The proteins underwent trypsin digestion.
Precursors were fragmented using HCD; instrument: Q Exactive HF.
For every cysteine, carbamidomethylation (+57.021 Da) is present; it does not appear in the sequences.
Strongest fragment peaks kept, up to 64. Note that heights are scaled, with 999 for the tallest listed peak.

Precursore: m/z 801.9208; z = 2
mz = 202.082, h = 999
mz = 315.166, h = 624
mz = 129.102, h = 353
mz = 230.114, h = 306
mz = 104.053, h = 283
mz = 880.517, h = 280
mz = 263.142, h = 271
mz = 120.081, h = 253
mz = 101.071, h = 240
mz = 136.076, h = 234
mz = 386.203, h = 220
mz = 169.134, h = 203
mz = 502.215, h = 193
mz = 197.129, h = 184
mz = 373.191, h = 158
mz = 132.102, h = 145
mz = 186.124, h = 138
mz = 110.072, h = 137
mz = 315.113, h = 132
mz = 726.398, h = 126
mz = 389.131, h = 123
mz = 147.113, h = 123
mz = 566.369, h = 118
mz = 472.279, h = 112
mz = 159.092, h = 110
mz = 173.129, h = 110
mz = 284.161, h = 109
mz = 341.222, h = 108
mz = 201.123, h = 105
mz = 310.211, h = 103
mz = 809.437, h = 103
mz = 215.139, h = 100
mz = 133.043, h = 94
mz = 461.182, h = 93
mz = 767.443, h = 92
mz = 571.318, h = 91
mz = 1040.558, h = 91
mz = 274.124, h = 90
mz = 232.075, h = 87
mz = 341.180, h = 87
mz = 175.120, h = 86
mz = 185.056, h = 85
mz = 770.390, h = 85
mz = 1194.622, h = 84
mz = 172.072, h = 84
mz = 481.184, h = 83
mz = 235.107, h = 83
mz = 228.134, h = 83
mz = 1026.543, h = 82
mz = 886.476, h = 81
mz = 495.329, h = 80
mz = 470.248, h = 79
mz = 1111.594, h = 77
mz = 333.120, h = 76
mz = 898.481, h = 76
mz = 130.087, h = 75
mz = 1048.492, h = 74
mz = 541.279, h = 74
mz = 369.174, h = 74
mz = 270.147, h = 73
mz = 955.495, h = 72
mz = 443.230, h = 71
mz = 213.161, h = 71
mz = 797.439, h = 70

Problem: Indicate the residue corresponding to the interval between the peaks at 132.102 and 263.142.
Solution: That is a gap of 131.040, so it matches methionine (M) (residue mass 131.040).

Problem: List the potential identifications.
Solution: SNLAGKPVICATQML
Probability: 99%
Alternative assignments: none found

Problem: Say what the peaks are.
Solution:
- 202.08: b2
- 315.17: b3
- 104.05: imm. M
- 880.52: b9
- 263.14: y2
- 101.07: imm. Q
- 386.20: b4
- 373.19: y3-H2O
- 132.10: y1
- 315.11: int CAT-H2O
- 310.21: int PVI
- 133.04: imm. C(cam)
- 461.18: int CATQ
- 767.44: b8
- 571.32: b6
- 1040.56: b10
- 185.06: b2-NH3
- 1194.62: b12-H2O
- 1111.59: b11
- 333.12: int CAT
- 541.28: int PVICA
- 369.17: b4-NH3

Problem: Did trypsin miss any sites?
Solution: The peptide contains none.

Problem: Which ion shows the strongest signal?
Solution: Assignment for m/z 202.082: b2, i.e. the first 2 residues (SN), charge 1+.

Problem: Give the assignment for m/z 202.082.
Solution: m/z 202.082 is due to b2, that is, the first 2 residues (SN), charge 1+.

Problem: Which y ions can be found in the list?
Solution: y1 and y2.